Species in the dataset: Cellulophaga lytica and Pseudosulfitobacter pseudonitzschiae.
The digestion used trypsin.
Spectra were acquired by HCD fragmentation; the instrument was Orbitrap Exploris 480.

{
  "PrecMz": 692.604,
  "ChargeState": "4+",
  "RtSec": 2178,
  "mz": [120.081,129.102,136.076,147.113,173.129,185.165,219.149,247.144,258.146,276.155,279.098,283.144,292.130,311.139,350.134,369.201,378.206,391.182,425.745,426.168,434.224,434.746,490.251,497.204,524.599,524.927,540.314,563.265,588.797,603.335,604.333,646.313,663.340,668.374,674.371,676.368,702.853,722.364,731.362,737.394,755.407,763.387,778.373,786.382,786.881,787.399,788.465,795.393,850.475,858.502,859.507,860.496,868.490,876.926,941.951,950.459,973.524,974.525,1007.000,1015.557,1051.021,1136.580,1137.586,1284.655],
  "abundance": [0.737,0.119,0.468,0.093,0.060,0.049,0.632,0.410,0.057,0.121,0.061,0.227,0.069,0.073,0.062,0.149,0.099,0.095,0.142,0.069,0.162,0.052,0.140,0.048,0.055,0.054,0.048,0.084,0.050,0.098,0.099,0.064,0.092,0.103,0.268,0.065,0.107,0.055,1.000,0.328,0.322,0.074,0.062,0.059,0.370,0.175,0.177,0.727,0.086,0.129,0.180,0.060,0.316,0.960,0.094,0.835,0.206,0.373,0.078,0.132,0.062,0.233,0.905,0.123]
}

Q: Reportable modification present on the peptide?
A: Nope.

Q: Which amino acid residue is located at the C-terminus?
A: Lysine (K)

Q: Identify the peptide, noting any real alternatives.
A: NTKGPVASIFYQGLDRAGESIESAEK
Match confidence: almost certain

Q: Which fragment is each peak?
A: 120.081 is immonium F | 129.102 is y1-H2O | 136.076 is immonium Y | 147.113 is y1 | 258.146 is y2-H2O | 276.155 is y2 | 283.144 is internal FY-CO | 292.130 is internal YQ | 311.139 is internal FY | 369.201 is b8-H2O^2 | 378.206 is b8^2 | 425.745 is b9-H2O^2 | 434.224 is y4 | 434.746 is b9^2 | 563.265 is y5 | 588.797 is y11^2 | 646.313 is y12^2 | 668.374 is b7 | 702.853 is y13^2 | 722.364 is y14-H2O^2 | 731.362 is y14^2 | 737.394 is b8-H2O | 755.407 is b8 | 763.387 is y7 | 786.382 is y15-H2O^2 | 786.881 is y15-NH3^2 | 787.399 is b15-H2O^2 | 795.393 is y15^2 | 850.475 is b9-H2O | 868.490 is b9 | 876.926 is y16^2 | 941.951 is y17-NH3^2 | 950.459 is y17^2 | 1007.000 is y18^2 | 1015.557 is b10
Likely interfering peptide: VFYDAIAIVDEK, charge 2, m/z 691.87; its peaks: 247.144 is b2 | 391.182 is y3 | 490.251 is y4 | 603.335 is y5 | 674.371 is y6 | 973.524 is y9 | 1136.580 is y10